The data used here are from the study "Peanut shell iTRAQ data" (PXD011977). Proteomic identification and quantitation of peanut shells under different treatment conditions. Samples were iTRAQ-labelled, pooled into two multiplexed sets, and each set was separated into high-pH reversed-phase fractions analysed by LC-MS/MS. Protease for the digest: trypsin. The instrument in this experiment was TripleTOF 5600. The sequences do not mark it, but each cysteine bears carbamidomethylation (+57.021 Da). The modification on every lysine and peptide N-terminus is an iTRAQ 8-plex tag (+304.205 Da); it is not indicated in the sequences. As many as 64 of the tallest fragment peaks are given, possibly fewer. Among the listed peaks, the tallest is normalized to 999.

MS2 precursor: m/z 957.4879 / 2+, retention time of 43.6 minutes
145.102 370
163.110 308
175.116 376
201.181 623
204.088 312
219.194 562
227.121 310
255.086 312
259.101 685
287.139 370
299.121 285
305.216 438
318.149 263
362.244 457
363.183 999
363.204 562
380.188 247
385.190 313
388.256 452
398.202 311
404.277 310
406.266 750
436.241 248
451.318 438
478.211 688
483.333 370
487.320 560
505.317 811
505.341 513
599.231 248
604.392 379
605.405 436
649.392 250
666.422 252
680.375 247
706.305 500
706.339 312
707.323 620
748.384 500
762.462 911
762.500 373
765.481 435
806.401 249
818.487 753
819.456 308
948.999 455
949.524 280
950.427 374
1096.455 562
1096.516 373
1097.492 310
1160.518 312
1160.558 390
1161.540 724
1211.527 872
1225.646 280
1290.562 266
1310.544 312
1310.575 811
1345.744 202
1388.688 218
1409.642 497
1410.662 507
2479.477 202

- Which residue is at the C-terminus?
  R = arginine.

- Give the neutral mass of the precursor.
  Take the m/z, subtract 1.00728, multiply what remains by 2, and you get 1912.961 Da.

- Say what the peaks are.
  {"363.183": "y3", "1310.575": "y12", "818.487": "b5", "406.266": "b1", "478.211": "y4", "1096.455": "y10", "487.320": "b2-H2O", "706.305": "y6", "1409.642": "y13", "604.392": "b3", "175.116": "y1"}

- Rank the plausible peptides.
  TVVVDFAGDLDDGMR (99%)

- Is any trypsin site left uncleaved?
  Missed cleavages: none.

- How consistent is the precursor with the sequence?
  Referenced to the computed m/z of 957.4826, the error is +5.5 ppm.